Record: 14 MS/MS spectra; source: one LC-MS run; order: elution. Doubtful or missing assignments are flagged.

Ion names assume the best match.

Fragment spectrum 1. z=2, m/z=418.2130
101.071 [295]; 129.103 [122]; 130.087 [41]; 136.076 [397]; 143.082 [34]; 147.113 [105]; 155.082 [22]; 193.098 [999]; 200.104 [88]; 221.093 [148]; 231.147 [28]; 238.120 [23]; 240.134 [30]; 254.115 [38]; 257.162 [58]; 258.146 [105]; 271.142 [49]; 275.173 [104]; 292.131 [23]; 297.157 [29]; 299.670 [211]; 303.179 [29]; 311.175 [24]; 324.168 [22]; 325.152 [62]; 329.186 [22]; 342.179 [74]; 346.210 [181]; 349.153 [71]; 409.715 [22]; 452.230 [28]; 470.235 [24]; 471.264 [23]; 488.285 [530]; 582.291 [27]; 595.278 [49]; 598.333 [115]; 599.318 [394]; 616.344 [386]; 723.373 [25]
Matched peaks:
| m/z | ion |
|---|---|
| 147.113 | y1 |
| 129.103 | y1-H2O |
| 130.087 | y1-NH3 |
| 258.146 | y5-H2O^2 |
| 101.071 | a1 |
Possible sequences: {"QSSISDAK": 0.60}

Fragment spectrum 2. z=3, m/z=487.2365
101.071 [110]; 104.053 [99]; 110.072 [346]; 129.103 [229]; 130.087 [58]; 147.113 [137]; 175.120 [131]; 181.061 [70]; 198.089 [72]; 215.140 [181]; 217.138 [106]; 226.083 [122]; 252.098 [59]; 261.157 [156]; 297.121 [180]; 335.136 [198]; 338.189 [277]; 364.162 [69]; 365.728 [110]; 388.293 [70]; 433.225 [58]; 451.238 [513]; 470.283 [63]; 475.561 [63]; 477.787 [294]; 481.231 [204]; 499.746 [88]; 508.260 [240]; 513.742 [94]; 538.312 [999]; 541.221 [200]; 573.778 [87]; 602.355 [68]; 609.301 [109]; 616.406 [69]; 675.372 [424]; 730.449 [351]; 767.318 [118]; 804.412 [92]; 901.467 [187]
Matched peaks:
| m/z | ion |
|---|---|
| 175.120 | y1 |
| 538.312 | y4 |
| 675.372 | y5 |
| 338.189 | y5^2 |
| 804.412 | y6 |
| 901.467 | y7 |
| 451.238 | y7^2 |
| 508.260 | y8^2 |
| 573.778 | y9^2 |
| 609.301 | y10^2 |
| 499.746 | y8-NH3^2 |
| 226.083 | b2-NH3 |
| 297.121 | b3-NH3 |
| 541.221 | b5-H2O |
| 767.318 | b7-H2O |
| 101.071 | a1 |
| 481.231 | p-H2O^3 |
| 364.162 | internal PEH |
| 104.053 | imm M |
| 110.072 | imm H |
Possible sequences: {"QNAMNPEHPH[Oxidation]IR": 0.65, "QNAMNPEHP[Oxidation]HIR": 0.30}

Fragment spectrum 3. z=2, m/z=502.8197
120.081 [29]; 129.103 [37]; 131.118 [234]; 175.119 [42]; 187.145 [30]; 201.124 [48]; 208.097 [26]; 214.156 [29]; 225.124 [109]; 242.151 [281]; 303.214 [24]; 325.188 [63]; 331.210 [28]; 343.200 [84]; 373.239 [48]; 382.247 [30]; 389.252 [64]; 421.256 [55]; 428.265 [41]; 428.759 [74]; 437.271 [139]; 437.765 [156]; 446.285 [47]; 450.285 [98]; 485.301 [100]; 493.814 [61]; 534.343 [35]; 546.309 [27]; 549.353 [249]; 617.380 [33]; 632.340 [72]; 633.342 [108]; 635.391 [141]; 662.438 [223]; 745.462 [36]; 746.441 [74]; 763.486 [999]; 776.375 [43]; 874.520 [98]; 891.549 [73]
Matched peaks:
| m/z | ion |
|---|---|
| 303.214 | y2 |
| 450.285 | y3 |
| 549.353 | y4 |
| 662.438 | y5 |
| 763.486 | y6 |
| 382.247 | y6^2 |
| 891.549 | y7 |
| 242.151 | b2 |
| 343.200 | b3 |
| 129.103 | y1-H2O |
| 373.239 | y6-H2O^2 |
| 874.520 | y7-NH3 |
| 437.271 | y7-H2O^2 |
| 437.765 | y7-NH3^2 |
| 225.124 | b2-NH3 |
| 325.188 | b3-H2O |
| 421.256 | b7-NH3^2 |
| 214.156 | a2 |
| 493.814 | p-H2O^2 |
| 120.081 | imm F |
Possible sequences: {"LQTIVFRK": 0.99}
Residues the ladder does not order: R7-K8

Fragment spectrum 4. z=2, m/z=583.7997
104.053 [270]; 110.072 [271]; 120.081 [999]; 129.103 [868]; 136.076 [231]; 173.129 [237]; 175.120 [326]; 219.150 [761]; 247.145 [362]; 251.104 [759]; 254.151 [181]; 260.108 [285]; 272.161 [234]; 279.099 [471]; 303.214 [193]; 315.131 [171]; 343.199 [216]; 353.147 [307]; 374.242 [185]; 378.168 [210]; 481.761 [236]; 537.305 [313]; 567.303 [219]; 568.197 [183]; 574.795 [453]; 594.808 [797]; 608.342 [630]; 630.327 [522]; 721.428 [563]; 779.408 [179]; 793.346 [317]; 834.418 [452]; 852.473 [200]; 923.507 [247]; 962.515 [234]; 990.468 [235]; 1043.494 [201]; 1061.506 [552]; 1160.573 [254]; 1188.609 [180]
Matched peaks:
| m/z | ion |
|---|---|
| 374.242 | y3 |
| 537.305 | y4 |
| 608.342 | y5 |
| 721.428 | y6 |
| 852.473 | y7 |
| 923.507 | y8 |
| 315.131 | b3 |
| 129.103 | y1-H2O |
| 574.795 | p-H2O^2 |
| 104.053 | imm M |
| 136.076 | imm Y |
Possible sequences: {"QDAMLAYNLK": 0.99}
Residues the ladder does not order: Q1-D2, N8-K10

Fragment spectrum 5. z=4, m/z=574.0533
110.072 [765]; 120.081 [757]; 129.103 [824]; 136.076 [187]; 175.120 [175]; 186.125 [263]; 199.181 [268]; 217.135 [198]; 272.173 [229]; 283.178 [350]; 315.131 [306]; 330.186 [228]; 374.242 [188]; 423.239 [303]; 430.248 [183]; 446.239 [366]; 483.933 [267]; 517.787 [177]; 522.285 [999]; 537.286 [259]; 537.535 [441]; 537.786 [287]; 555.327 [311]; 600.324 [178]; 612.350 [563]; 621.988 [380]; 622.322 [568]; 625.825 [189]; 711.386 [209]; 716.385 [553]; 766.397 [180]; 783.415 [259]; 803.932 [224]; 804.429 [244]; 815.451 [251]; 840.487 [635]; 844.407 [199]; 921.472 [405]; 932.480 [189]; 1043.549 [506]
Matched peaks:
| m/z | ion |
|---|---|
| 175.120 | y1 |
| 423.239 | y3 |
| 330.186 | y5^2 |
| 716.385 | y6 |
| 815.451 | y7 |
| 1043.549 | y9 |
| 522.285 | y9^2 |
| 600.324 | y11^2 |
| 446.239 | y12^3 |
| 483.933 | y13^3 |
| 932.480 | y17^2 |
| 621.988 | y17^3 |
| 537.286 | y20^4 |
| 430.248 | b4 |
| 844.407 | b8 |
| 625.825 | b12^2 |
| 217.135 | a2 |
| 186.125 | internal GK |
| 283.178 | internal PGK |
| 110.072 | imm H |
| 120.081 | imm F |
| 537.535 | y20^4 iso1 |
| 537.786 | y20^4 iso2 |
| 622.322 | y17^3 iso1 |
Possible sequences: {"FPGKPMADIHGVPMVGHVTFR": 0.99}
Residues the ladder does not order: P2-K4, P5-D8, G11-V12, P13-M14, H17-V18, T19-F20

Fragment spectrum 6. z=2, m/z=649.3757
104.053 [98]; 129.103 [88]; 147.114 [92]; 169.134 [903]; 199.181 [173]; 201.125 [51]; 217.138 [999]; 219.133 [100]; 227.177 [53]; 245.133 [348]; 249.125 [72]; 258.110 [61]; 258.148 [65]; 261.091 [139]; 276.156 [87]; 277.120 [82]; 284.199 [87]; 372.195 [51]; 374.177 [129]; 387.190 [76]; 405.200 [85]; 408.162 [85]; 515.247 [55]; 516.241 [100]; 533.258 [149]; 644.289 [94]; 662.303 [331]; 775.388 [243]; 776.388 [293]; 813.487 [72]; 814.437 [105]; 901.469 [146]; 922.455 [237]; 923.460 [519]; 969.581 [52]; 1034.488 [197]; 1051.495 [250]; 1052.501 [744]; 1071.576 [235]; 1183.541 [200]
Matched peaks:
| m/z | ion |
|---|---|
| 147.114 | y1 |
| 814.437 | y7 |
| 901.469 | y8 |
| 1071.576 | y10 |
| 227.177 | b2 |
| 284.199 | b3 |
| 129.103 | y1-H2O |
| 199.181 | a2 |
Possible sequences: {"IIGISPVEDNLK": 0.90}
Residues the ladder does not order: P6-L11
Probably co-isolated: LMEFIEQEEK, charge 2, m/z 648.32; its peaks: b2 245.133, y2 276.156, b3 374.177, y3 405.200, y4 533.258, y5 662.303, y6 775.388, y7 922.455, y8 1051.495

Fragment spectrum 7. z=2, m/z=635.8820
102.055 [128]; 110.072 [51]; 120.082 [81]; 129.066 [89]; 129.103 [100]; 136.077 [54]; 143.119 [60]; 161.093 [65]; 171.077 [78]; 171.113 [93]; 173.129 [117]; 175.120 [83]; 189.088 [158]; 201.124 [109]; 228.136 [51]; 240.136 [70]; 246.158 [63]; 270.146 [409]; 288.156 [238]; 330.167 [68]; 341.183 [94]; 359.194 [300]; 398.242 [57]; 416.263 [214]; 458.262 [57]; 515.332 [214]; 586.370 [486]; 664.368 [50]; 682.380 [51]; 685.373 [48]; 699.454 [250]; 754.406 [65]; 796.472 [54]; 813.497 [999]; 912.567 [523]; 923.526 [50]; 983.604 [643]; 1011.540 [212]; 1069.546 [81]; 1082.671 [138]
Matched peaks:
| m/z | ion |
|---|---|
| 175.120 | y1 |
| 246.158 | y2 |
| 416.263 | y4 |
| 515.332 | y5 |
| 586.370 | y6 |
| 699.454 | y7 |
| 813.497 | y8 |
| 912.567 | y9 |
| 983.604 | y10 |
| 1082.671 | y11 |
| 189.088 | b2 |
| 288.156 | b3 |
| 359.194 | b4 |
| 458.262 | b5 |
| 796.472 | y8-NH3 |
| 171.077 | b2-H2O |
| 270.146 | b3-H2O |
| 341.183 | b4-H2O |
| 161.093 | a2 |
| 143.119 | internal VA-CO |
| 171.113 | internal VA |
| 173.129 | internal TV-CO |
| 201.124 | internal TV |
| 228.136 | internal NL |
| 398.242 | internal AVNL |
Possible sequences: {"STVAVNLAVGLAR": 0.99}
Residues the ladder does not order: S1-T2, G10-L11

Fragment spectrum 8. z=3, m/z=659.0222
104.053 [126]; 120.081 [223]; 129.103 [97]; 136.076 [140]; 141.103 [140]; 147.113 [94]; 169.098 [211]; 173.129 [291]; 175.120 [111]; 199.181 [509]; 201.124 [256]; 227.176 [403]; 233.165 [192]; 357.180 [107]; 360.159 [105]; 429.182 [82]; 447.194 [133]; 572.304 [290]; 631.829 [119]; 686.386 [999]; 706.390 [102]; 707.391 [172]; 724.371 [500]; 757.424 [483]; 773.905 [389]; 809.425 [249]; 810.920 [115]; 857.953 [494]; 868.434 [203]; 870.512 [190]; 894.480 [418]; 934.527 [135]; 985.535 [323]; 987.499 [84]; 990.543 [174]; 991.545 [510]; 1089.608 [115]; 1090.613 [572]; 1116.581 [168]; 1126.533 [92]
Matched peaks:
| m/z | ion |
|---|---|
| 175.120 | y1 |
| 631.829 | y11^2 |
| 724.371 | y13^2 |
| 773.905 | y14^2 |
| 809.425 | y15^2 |
| 857.953 | y16^2 |
| 572.304 | y16^3 |
| 1116.581 | y9-H2O |
| 233.165 | a2 |
| 120.081 | imm F |
Possible sequences: {"FLPAVGQGALGIEFREDR": 0.90}
Residues the ladder does not order: F1-L2, G6-Q7, G8-D17
Probably co-isolated: SLMDLAPETALR, charge 2, m/z 658.85; its peaks: b2 201.124, b4 447.194, y6 686.386, y7 757.424, y8 870.512, y9 985.535

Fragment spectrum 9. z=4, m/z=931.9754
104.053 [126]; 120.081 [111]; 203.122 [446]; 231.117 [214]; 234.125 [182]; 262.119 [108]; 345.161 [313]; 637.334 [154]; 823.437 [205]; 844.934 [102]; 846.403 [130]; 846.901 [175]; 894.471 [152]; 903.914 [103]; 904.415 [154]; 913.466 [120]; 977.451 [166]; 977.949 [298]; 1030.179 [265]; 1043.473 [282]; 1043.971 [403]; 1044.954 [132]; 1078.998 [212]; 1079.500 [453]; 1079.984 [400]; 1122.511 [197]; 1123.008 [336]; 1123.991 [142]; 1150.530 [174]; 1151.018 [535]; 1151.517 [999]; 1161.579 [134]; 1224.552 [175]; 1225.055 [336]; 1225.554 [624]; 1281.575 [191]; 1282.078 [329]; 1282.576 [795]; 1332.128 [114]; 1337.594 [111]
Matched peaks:
| m/z | ion |
|---|---|
| 823.437 | y7 |
| 894.471 | y8 |
| 1161.579 | b21^2 |
| 120.081 | imm F |
Possible sequences: {"VATFTLPADRDPWASVWHEAAPVQGQAGDTLVYR": 0.60}

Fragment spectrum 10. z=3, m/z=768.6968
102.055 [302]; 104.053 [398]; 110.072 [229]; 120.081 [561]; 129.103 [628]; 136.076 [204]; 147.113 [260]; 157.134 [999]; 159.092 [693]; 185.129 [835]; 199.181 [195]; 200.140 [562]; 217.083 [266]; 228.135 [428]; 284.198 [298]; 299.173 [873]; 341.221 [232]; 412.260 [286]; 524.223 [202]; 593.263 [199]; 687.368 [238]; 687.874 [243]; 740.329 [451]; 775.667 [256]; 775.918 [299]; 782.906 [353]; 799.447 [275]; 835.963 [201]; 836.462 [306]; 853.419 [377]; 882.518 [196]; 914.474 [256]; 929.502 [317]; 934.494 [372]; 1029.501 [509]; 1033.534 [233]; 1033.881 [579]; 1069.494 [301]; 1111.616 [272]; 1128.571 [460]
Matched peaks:
| m/z | ion |
|---|---|
| 147.113 | y1 |
| 593.263 | y5 |
| 740.329 | y6 |
| 853.419 | y7 |
| 1069.494 | y9 |
| 129.103 | y1-H2O |
| 200.140 | y2-H2O |
| 102.055 | imm E |
| 104.053 | imm M |
| 120.081 | imm F |
Possible sequences: {"MGAGEKLNFESASEIFDEMAK": 0.90}
Residues the ladder does not order: M1-A12, S13-E14, D17-A20
Probably co-isolated: ALNLLSEPSLPAHFVRPPSGDLVWIVDDAAARGPEK, charge 5, m/z 768.42; its peaks: b2 185.129, b3 299.173, b4 412.260, y8 799.447, y9 914.474, y10 1029.501, y11 1128.571

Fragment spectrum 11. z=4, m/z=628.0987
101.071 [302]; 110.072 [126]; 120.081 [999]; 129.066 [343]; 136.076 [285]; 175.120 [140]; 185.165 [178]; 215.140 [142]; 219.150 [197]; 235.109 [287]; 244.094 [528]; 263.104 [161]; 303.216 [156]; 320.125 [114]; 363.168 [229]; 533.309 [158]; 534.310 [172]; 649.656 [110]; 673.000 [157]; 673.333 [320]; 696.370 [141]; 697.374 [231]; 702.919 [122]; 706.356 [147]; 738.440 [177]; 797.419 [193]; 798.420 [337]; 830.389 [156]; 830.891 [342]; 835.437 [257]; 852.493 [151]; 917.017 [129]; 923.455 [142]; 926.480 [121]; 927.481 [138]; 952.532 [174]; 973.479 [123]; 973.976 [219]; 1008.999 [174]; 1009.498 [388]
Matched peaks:
| m/z | ion |
|---|---|
| 175.120 | y1 |
| 702.919 | y12^2 |
| 738.440 | y13^2 |
| 852.493 | y15^2 |
| 917.017 | y16^2 |
| 952.532 | y17^2 |
| 215.140 | a2 |
| 136.076 | imm Y |
Possible sequences: {"ELSYLAEDLAEVYIKKDLAAVR": 0.90}
Residues the ladder does not order: E1-L5, D8-L9, E11-V21
Probably co-isolated: AGDFVATAIHDFEGFQTYTEKR, charge 4, m/z 626.56; its peaks: b2 129.066, b3 244.094, y2 303.216, y4 533.309, y5 696.370, y6 797.419

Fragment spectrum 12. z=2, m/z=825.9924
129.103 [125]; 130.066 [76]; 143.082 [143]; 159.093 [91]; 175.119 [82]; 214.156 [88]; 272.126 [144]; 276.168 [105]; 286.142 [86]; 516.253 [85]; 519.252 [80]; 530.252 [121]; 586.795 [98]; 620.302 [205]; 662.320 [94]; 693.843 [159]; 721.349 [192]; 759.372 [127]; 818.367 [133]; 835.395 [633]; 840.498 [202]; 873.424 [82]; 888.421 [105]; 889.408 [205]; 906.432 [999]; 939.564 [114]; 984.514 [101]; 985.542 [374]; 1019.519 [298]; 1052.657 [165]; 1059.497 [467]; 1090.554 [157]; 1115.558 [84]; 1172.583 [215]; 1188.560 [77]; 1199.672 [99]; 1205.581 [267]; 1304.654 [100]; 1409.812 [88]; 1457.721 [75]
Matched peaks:
| m/z | ion |
|---|---|
| 175.119 | y1 |
| 840.498 | y8 |
| 939.564 | y9 |
| 1052.657 | y10 |
Possible sequences: {"SVLEGIIVPLAVVDAR": 0.90}
Residues the ladder does not order: S1-I6, P9-A15
Probably co-isolated: AAEMEKVGGWIVDAIANTTNETR, charge 3, m/z 826.08; its peaks: b2 143.082, b3 272.126, y2 276.168, y4 519.252, y5 620.302, y6 721.349, b7 759.372, y7 835.395, y8 906.432, b10 1059.497, y10 1090.554, b11 1172.583, y11 1205.581

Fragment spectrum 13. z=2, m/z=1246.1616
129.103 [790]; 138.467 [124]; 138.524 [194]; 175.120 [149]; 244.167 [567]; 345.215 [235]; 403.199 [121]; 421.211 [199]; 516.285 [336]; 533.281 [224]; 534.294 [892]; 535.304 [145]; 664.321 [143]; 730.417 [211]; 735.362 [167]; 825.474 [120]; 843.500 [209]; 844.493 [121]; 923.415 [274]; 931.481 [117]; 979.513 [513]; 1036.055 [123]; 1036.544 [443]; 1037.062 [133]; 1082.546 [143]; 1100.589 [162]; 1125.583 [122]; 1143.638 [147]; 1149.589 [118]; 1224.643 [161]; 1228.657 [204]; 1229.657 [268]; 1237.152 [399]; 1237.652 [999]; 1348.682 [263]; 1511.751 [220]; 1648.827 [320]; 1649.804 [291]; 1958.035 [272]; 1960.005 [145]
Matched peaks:
| m/z | ion |
|---|---|
| 244.167 | y2 |
| 345.215 | y3 |
| 533.281 | y5 |
| 664.321 | y6 |
| 735.362 | y7 |
| 923.415 | y9 |
| 1149.589 | y11 |
| 1348.682 | y13 |
| 1511.751 | y14 |
| 1648.827 | y15 |
| 1958.035 | y18 |
| 979.513 | y18^2 |
| 1036.055 | y19^2 |
| 421.211 | b3 |
| 534.294 | b4 |
| 730.417 | b6 |
| 843.500 | b7 |
| 1143.638 | b9 |
| 129.103 | y1-H2O |
| 403.199 | b3-H2O |
| 516.285 | b4-H2O |
| 1237.152 | p-H2O^2 |
| 1237.652 | p-NH3^2 |
Possible sequences: {"EYKLPVIHYAQLLGMAMGMTPK": 0.99}
Residues the ladder does not order: E1-K3, P5-V6, A10-Q11, G14-M15, G18-M19, P21-K22

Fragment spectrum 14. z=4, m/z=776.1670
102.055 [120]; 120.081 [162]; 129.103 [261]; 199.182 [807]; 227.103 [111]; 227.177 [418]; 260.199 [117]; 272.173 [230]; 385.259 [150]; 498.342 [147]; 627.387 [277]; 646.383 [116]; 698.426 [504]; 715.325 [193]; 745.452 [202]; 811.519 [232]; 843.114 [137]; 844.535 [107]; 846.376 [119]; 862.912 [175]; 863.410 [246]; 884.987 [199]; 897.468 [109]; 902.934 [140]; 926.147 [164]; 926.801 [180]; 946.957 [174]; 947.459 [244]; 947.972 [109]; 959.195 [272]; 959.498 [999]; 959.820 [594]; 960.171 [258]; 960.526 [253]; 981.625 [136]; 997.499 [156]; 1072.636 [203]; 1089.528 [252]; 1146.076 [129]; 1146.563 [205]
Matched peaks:
| m/z | ion |
|---|---|
| 260.199 | y2 |
| 646.383 | y5 |
| 745.452 | y6 |
| 1072.636 | y9 |
| 884.987 | y15^2 |
| 926.147 | y23^3 |
| 227.177 | b2 |
| 129.103 | y1-H2O |
| 199.182 | a2 |
| 102.055 | imm E |
| 120.081 | imm F |
Possible sequences: {"IIVSYHDFEKTPEIDELIDVVEKELK": 0.90}
Residues the ladder does not order: S4-T11, P12-L17, I18-V20, E22-E24, L25-K26
Probably co-isolated: KDEAEAAPSKEYIYEPAVEGLLAELLPR, charge 4, m/z 776.16; its peaks: y2 272.173, y3 385.259, y4 498.342, y5 627.387, y6 698.426

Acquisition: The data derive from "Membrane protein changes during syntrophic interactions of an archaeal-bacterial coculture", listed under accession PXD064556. The study covers Nitratidesulfovibrio vulgaris str. Hildenborough and Methanococcus maripaludis S2. Recorded for this sample: material: whole cells; medium: CCMA medium, anaerobic, 37 °C; time: stationary phase. Protein cleavage by trypsin. Spectra were acquired by HCD fragmentation; the instrument was Orbitrap Exploris 480.